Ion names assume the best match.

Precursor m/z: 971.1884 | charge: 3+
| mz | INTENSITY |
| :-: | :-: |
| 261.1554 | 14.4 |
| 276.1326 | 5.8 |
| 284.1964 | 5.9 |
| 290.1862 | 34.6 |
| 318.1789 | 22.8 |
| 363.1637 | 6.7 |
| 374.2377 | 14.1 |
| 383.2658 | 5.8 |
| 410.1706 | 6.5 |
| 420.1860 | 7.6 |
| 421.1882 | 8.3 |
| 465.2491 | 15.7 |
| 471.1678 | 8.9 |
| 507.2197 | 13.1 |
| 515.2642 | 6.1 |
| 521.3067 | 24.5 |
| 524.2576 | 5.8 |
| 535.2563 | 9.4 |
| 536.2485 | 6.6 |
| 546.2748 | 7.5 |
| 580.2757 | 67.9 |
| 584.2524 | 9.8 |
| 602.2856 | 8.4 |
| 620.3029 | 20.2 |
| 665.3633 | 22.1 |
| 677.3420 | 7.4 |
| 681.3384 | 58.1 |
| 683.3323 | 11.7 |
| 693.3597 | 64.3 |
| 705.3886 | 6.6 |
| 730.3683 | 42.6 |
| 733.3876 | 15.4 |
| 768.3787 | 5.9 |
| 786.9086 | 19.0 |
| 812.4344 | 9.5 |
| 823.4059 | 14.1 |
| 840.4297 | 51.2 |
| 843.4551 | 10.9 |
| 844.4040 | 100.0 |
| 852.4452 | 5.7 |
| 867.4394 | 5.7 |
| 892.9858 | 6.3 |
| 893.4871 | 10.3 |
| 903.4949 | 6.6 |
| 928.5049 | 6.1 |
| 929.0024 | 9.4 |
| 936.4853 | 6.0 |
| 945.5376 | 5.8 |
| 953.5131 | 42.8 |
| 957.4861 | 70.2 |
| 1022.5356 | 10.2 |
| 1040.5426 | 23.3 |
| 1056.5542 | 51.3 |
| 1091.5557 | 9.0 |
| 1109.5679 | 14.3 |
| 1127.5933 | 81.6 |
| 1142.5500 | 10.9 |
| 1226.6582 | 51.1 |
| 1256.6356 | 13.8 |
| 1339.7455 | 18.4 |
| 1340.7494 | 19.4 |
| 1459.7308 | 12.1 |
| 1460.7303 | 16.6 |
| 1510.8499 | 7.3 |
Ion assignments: y2 = 261.1554, y3 = 374.2377, y4 = 521.3067, y5 = 681.3384, y6 = 844.4040, y7 = 957.4861, y8 = 1056.5542, y10 = 1226.6582, y11 = 1339.7455, y15(2+) = 892.9858, b2 = 318.1789, b3 = 465.2491, b4 = 580.2757, b5 = 693.3597, b6 = 840.4297, b7 = 953.5131, b8 = 1040.5426, b12 = 1459.7308, b8-H2O = 1022.5356, b9-H2O = 1109.5679, b10-H2O = 1256.6356, a2 = 290.1862, a5 = 665.3633, a6 = 812.4344, internal FQ = 276.1326, internal GLL = 284.1964, internal SFQ = 363.1637, internal GLLV = 383.2658, internal FFD = 410.1706, internal SFQG = 420.1860, internal C(cam)FL = 421.1882, internal YC(cam)F = 471.1678, internal LYC(cam)F = 584.2524, y15(2+)+i = 893.4871, y11+i = 1340.7494, b12+i = 1460.7303
Putative peptide: (cam)-LFFDLFLSSFQGLLVAVLYC(cam)FLNK
Estimated confidence: 70%
Other contenders: none close
Measured neutral mass: 2910.543 Da

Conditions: Taxon: Homo sapiens. The study asks which C-terminal tail residues of glucagon-family class B1 GPCRs (GCGR, GIPR, GLP-1R) become phosphorylated after agonist stimulation. In this bottom-up dataset, HEK293-derived cells transiently expressing FLAG-tagged GCGR or GIPR were stimulated for 10 min with 1 µM native peptide agonist or DMSO vehicle. In a further GCGR experiment, cells were treated with a biotinylated agonist or antagonist and the receptor was enriched on streptavidin. Receptors were immunoprecipitated or enriched and digested with trypsin for phosphopeptide quantification. Proteins were proteolysed with trypsin.